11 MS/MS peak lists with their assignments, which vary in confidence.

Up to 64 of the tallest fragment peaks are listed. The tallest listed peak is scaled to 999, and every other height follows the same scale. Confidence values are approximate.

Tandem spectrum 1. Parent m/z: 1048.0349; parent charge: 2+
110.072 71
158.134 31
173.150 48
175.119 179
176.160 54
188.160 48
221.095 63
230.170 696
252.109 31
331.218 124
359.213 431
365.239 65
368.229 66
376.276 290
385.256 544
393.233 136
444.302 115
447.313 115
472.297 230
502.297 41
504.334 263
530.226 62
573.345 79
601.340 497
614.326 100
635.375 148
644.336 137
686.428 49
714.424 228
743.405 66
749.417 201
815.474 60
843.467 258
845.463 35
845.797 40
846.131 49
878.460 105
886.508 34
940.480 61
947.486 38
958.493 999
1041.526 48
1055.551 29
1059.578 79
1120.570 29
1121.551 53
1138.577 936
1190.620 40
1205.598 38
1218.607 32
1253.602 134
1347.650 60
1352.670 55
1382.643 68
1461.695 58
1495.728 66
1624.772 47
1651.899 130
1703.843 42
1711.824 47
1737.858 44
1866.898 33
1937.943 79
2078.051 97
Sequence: [+229.1629]-YHNVFGIAAYDNDPLR isolated at M+1 - 75%
Identified fragments:
230.170,whole tag
385.256,y3
175.119,y1
644.336,b3
393.233,b1
614.326,y5
110.072,Imm-H
368.229,y3-NH3
743.405,b4
365.239,a1
502.297,a2
947.486,b6

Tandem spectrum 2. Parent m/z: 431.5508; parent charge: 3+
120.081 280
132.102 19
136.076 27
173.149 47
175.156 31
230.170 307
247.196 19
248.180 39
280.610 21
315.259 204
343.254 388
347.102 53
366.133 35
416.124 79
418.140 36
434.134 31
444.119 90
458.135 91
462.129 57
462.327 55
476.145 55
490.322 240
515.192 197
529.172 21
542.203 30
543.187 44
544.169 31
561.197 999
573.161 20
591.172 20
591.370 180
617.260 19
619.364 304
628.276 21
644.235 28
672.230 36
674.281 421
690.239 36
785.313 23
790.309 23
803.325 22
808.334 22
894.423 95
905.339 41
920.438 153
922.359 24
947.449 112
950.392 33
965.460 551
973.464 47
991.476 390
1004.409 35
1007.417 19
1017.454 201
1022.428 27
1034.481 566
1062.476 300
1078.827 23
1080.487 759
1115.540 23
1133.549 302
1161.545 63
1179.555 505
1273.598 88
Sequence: unassigned

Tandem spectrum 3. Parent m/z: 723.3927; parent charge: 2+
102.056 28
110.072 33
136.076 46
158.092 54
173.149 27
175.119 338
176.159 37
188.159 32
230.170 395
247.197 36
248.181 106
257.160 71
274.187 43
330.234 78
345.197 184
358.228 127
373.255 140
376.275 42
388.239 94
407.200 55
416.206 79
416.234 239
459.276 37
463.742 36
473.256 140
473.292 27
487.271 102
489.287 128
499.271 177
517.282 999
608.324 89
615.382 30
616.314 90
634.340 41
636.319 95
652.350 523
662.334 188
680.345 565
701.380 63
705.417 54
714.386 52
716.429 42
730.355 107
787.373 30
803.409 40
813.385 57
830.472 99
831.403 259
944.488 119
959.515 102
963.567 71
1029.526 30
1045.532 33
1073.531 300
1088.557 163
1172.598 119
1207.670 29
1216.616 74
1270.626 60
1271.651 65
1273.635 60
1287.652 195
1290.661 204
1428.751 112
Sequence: [+229.1629]-QEENTIEVVR - 99%
Backbone bonds with an ion: 9 of 9
Identified fragments:
230.170,whole tag
175.119,y1
1073.531,b7
831.403,b5
1088.557,y9
373.255,y3
358.228,b1
1172.598,b8
944.488,b6
730.355,b4
959.515,y8
487.271,b2
830.472,y7
616.314,b3
330.234,a1
257.160,y2-NH3
813.385,b5-H2O
158.092,y1-NH3
714.386,prec-H2O^2+
274.187,y2
716.429,y6
803.409,a5
459.276,a2
1045.532,a7
615.382,y5
102.056,Imm-E

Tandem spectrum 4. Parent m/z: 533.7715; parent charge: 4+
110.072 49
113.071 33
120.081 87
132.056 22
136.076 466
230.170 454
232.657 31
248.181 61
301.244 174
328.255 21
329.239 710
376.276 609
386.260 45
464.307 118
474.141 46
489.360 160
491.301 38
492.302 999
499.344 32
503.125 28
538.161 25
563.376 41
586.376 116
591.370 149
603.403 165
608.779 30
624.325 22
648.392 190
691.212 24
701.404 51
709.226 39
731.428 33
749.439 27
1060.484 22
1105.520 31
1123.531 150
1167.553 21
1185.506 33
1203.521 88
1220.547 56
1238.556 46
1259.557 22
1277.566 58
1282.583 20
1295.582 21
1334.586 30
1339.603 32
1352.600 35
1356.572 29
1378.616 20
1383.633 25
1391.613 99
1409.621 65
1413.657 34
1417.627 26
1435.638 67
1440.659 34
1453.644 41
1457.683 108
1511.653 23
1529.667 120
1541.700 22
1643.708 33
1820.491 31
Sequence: [+229.1629]-VYVGTTDTFYDNIK[+229.1629] and a calcium ion in place of two protons (+37.947 Da), position not fixed by the fragments - 90%
Identified fragments:
492.302,b2
329.239,b1
376.276,y1
136.076,Imm-Y
230.170,whole tag
648.392,b4
301.244,a1
603.403,y3
489.360,y2
591.370,b3
1529.667,b11
464.307,a2
586.376,y3-NH3
120.081,Imm-F
563.376,a3
1643.708,b12
731.428,b5-H2O
749.439,b5
1383.633,y9
1511.653,b11-H2O
1541.700,y11
1167.553,y7
1282.583,y8

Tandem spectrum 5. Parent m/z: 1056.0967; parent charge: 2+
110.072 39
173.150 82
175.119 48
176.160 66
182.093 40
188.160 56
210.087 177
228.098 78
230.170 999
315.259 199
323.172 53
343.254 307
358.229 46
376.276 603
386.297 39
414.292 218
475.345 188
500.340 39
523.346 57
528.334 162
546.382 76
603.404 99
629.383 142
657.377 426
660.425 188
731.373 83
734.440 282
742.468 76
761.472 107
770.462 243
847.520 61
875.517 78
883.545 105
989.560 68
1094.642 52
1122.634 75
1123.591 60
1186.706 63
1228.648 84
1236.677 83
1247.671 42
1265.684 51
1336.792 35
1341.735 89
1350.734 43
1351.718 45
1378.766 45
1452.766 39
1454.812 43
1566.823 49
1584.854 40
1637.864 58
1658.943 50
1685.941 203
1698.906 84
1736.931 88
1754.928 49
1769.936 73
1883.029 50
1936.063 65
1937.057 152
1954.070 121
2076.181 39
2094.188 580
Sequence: [+229.1629]-LANEILD[-18.0106]AANNTGGAVK[+229.1629] - 85%
Backbone bonds with an ion: 14 of 16
Identified fragments:
230.170,whole tag
376.276,y1
657.377,b4
343.254,b1
770.462,b5
414.292,b2
315.259,a1
660.425,y5
475.345,y2
528.334,b3
629.383,a4
761.472,y6
883.545,b6
603.404,y4
1341.735,y12
1228.648,y11
1236.677,b10
875.517,y7
742.468,a5
546.382,y3
1122.634,b9
989.560,y8
1094.642,a9
1566.823,y14-NH3
1350.734,b11
1454.812,y13
500.340,a3
386.297,a2

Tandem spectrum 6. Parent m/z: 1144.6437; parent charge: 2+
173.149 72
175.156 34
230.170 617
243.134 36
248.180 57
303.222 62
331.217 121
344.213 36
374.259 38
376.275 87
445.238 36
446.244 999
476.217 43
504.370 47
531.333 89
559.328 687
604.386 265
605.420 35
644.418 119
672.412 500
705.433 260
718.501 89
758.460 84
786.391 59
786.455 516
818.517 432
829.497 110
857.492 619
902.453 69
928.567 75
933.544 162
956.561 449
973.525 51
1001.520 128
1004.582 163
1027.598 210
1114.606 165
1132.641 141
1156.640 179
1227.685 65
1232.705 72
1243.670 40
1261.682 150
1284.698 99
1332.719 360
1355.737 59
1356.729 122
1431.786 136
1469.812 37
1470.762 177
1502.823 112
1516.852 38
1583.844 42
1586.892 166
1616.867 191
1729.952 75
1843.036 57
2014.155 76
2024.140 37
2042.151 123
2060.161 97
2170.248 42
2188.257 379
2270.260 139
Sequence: [+229.1629]-TDLINAVAEQADLTK[+100.0160]K[+229.1629] - 90%
Backbone bonds with an ion: 15 of 15
Identified fragments:
446.244,b2
559.328,b3
857.492,b6
230.170,whole tag
786.455,b5
672.412,b4
956.561,b7
818.517,y4
1332.719,y9
604.386,y2
705.433,y3
1027.598,b8
1616.867,y12
1156.640,b9
1470.762,b12
1004.582,y6
933.544,y5
1261.682,y8
1132.641,y7
1431.786,y10
331.217,b1
644.418,a4
1502.823,y11
829.497,a6
1284.698,b10
531.333,a3
376.275,y1
758.460,a5
1729.952,y13
928.567,a7
303.222,a1
1355.737,b11
1843.036,y14
1583.844,b13
1243.670,y8-H2O

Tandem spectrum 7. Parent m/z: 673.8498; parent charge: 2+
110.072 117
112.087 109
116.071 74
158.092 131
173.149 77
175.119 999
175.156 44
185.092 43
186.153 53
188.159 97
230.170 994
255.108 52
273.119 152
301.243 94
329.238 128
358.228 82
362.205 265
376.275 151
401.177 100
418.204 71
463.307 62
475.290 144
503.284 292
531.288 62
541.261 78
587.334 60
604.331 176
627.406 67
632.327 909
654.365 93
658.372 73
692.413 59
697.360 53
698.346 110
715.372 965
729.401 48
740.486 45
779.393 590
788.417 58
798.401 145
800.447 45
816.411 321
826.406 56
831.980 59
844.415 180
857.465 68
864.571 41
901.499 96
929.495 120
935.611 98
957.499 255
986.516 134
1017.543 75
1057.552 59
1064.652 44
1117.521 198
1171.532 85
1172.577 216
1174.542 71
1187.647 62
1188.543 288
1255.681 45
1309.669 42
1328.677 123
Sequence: [+229.1629]-C[+57.0215]IEPSLGADR - 99%
Backbone bonds with an ion: 8 of 9
Termini: one end was not made by the enzyme
Identified fragments:
175.119,y1
230.170,whole tag
715.372,y7
632.327,b3
816.411,b5
503.284,b2
362.205,a1
957.499,y9
1172.577,b9
844.415,y8
604.331,a3
273.119,y2-NH3
798.401,b5-H2O
475.290,a2
986.516,b7
158.092,y1-NH3
929.495,b6
698.346,y7-NH3
112.087,Imm-R-NH3
401.177,y4-NH3
901.499,a6
541.261,internal PSLGAD
418.204,y4
531.288,y5
1057.552,b8
788.417,a5
826.406,y8-H2O
697.360,y7-H2O
185.092,internal PS

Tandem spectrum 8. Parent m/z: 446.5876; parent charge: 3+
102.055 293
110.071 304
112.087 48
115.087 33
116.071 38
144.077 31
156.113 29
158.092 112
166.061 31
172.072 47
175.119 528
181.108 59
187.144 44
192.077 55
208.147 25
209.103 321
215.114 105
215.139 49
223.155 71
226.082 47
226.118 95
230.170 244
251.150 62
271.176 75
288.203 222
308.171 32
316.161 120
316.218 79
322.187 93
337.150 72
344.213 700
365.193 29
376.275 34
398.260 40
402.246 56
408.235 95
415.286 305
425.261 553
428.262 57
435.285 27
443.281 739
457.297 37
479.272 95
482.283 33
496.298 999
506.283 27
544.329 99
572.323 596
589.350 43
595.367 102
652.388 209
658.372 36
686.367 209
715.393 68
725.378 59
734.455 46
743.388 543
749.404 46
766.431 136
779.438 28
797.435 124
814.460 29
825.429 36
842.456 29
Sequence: [+229.1629]-NIDNGVAHIR - 75%
Identified fragments:
496.298,y4
344.213,b1
572.323,b3
425.261,y3
743.388,b5
175.119,y1
209.103,internal AH
110.071,Imm-H
230.170,whole tag
288.203,y2
686.367,b4
652.388,y6
766.431,y7
158.092,y1-NH3
595.367,y5
544.329,a3
479.272,y4-NH3
408.235,y3-NH3
322.187,internal AHI
316.218,a1
271.176,y2-NH3
223.155,internal HI-CO
715.393,a5
251.150,internal HI
725.378,b5-H2O
181.108,internal AH-CO
112.087,Imm-R-NH3
172.072,internal NG
749.404,y7-NH3
457.297,b2
658.372,a4
825.429,b6-NH3
308.171,internal VAH
144.077,internal NG-CO
814.460,a6
365.193,internal GVAH
842.456,b6

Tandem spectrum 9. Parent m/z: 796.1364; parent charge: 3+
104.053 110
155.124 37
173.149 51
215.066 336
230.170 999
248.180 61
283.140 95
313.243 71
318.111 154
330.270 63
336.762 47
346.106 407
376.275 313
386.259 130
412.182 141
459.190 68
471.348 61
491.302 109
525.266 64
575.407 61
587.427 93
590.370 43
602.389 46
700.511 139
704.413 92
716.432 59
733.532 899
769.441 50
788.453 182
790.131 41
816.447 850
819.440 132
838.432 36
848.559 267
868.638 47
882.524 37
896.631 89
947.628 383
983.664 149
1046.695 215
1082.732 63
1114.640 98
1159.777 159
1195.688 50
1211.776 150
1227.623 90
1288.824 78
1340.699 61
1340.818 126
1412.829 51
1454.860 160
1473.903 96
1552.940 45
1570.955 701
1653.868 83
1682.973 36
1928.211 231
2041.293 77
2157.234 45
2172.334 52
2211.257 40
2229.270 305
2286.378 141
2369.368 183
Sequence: [+229.1629]-NMIK[+100.0160]PGQELVVDK[+229.1629]K[+229.1629] - 90%
Backbone bonds with an ion: 9 of 13
Identified fragments:
230.170,whole tag
733.532,y2
816.447,b4
1570.955,y10
947.628,y4
376.275,y1
848.559,y3
1046.695,y5
788.453,a4
1159.777,y6
412.182,internal PGQE
104.053,Imm-M
1473.903,y9
283.140,internal PGQ
1227.623,b8
1653.868,b12
1288.824,y7
525.266,internal PGQEL
1340.699,b9
1552.940,y10-H2O
790.131,prec-H2O^3+

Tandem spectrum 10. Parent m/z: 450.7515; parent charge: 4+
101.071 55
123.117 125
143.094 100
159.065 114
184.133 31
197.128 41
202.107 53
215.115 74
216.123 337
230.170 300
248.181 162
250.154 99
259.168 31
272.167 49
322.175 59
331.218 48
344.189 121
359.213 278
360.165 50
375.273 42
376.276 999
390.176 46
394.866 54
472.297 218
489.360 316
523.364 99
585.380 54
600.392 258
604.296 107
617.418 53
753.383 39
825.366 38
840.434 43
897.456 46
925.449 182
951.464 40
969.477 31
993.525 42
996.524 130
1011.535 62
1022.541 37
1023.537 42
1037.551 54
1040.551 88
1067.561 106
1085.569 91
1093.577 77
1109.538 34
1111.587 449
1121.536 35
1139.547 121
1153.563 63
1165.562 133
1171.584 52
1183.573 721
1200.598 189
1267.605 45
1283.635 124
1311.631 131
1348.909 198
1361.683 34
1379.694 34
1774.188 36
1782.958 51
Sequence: [+229.1629]-ELLSSATVDQLK[+229.1629] and a calcium ion in place of two protons (+37.947 Da), position not fixed by the fragments - 90%
Identified fragments:
376.276,y1
1183.573,b9
489.360,y2
230.170,whole tag
359.213,b1
600.392,y3-NH3
472.297,b2
1165.562,b9-H2O
1311.631,b10
1283.635,a10
101.071,Imm-Q
585.380,b3
617.418,y3
331.218,a1
1023.537,y7-H2O

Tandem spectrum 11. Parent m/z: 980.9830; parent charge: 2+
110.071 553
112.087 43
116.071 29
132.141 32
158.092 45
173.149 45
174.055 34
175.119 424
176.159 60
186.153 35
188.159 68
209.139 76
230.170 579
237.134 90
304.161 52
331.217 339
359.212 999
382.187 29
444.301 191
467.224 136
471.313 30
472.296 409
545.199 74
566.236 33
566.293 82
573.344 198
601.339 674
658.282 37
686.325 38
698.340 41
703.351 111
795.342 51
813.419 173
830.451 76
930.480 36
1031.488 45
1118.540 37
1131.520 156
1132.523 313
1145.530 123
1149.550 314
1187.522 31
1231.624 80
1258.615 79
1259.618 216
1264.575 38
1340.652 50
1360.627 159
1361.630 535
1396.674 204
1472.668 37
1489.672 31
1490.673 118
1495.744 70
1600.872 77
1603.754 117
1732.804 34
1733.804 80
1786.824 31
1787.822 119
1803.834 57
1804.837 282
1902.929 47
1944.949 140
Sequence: [+229.1629]-EIEPDW[+31.9898]NIHVYER - 90%
Backbone bonds with an ion: 11 of 12
Identified fragments:
359.212,b1
601.339,b3
230.170,whole tag
110.071,Imm-H
175.119,y1
472.296,b2
331.217,a1
573.344,a3
444.301,a2
813.419,b5
1360.627,y10
1131.520,y8-NH3
467.224,y3
1145.530,b7
703.351,y5
237.134,internal HV
566.293,y4
1258.615,b8
209.139,internal HV-CO
545.199,internal PDW[+31.9898]N
304.161,y2
795.342,internal PDW[+31.9898]NIH
158.092,y1-NH3
1031.488,b6
112.087,Imm-R-NH3
698.340,b9^2+
686.325,y5-NH3
658.282,internal PDW[+31.9898]NI
930.480,y7
1489.672,y11

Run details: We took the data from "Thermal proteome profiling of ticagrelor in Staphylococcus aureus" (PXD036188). The sample was prepared from Staphylococcus aureus. For digestion, trypsin was used. Instrument: Q Exactive.